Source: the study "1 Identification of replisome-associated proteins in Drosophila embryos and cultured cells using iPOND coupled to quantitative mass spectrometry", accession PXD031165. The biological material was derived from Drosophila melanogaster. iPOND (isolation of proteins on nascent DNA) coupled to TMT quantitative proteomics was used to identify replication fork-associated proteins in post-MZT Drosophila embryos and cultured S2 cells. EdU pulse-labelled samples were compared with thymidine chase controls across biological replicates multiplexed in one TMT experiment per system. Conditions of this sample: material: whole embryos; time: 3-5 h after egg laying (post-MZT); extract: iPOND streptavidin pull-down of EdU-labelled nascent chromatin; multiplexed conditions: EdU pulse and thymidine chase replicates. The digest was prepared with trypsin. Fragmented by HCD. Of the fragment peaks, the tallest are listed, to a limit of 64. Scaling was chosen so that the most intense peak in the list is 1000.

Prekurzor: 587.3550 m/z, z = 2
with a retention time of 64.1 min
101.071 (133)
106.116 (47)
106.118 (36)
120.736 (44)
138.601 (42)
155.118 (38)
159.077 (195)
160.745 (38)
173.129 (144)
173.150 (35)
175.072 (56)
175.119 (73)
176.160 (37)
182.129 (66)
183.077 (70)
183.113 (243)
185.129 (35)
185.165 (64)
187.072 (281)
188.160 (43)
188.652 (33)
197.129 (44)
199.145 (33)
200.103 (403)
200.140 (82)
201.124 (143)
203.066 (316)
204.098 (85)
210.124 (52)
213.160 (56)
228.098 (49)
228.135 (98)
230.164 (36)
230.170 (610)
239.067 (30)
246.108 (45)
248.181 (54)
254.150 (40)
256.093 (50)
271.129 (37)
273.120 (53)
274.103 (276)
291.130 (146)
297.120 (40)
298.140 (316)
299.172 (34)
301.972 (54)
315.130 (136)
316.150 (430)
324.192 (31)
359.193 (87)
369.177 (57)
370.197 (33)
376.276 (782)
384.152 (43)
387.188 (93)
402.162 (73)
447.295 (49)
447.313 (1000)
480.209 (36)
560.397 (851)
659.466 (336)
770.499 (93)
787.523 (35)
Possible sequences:
1. LSDAQVLAK[TMT6plex] [99%]
Mods: a TMT 6/10/11-plex tag on K9 | Precursor error: -1.1 ppm | Share of listed intensity explained: 83% | Bonds covered: 7 of 8 | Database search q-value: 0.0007 | Taxon: Drosophila melanogaster | Order not fixed by the main ion series: L1-S2
Fragment ions:
447.313,y2
560.397,y3
376.276,y1
230.170,whole tag
316.150,b3
200.103,int. AQ
659.466,y4
203.066,int. SD
298.140,b3-H2O
187.072,int. DA
274.103,int. SDA
183.113,b2-H2O
159.077,int. DA-CO
173.129,a2
201.124,b2
315.130,int. DAQ
101.071,imm Q
228.135,int. QV
770.499,y5-NH3
387.188,b4
359.193,a4
200.140,int. QV-CO
402.162,int. SDAQ
185.165,int. VL-CO
369.177,b4-H2O
213.160,int. VL
175.072,int. SD-CO
256.093,int. SDA-H2O
787.523,y5
185.129,int. LA
299.172,int. AQV